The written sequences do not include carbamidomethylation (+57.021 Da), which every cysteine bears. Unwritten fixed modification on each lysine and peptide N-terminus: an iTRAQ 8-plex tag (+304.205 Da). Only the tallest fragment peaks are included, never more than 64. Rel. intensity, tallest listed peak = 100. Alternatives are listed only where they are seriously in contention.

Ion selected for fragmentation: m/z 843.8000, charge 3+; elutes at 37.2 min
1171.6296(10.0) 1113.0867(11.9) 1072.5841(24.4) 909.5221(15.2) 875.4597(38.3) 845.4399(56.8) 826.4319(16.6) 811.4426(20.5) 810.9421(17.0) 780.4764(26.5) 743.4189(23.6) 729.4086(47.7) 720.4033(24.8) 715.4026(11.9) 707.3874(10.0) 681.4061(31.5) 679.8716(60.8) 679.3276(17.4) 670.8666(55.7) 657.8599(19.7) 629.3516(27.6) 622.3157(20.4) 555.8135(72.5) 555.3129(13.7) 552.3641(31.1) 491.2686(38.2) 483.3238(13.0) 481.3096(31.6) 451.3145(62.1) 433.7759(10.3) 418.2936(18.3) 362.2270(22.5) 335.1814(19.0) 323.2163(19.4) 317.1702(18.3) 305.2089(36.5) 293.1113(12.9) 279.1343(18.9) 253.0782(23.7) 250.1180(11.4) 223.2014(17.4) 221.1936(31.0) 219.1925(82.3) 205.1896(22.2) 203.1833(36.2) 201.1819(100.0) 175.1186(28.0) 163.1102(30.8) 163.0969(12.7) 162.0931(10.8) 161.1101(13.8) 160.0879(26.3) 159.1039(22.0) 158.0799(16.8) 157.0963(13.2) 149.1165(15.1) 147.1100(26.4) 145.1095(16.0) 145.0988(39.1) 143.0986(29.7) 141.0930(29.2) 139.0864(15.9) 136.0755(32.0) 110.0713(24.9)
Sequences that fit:
#1 KEEDFTVYEVETK, confident, 99%
Modifications: only the fixed ones | Calculated mass: 2528.3778 Da | Matched intensity: 35% | Backbone bonds with an ion: 10 of 12 | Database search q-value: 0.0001 | Neutral mass: 2528.378 Da | Residues whose order the peaks leave open: K1-E2, E3-D4
Interpreted peaks: 136.0755 [Y immonium]; 433.7759 [b2++]; 451.3145 [y1]; 552.3641 [y2]; 555.8135 [b4++]; 629.3516 [b5++]; 670.8666 [b6-H2O++]; 679.8716 [b6++]; 681.4061 [y3]; 720.4033 [b7-H2O++]; 729.4086 [b7++]; 780.4764 [y4]; 810.9421 [b8++]; 811.4426 [b8++ isotope]; 875.4597 [b9++]; 909.5221 [y5]; 1072.5841 [y6]; 1171.6296 [y7]

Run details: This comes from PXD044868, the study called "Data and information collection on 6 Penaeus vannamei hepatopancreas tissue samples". In terms of species, the sample is from Penaeus vannamei. Sample conditions: material: hepatopancreas; treatment: white spot syndrome virus infection; time: 12 h post infection. Proteins were digested with trypsin. Note that the instrument was Q Exactive HF.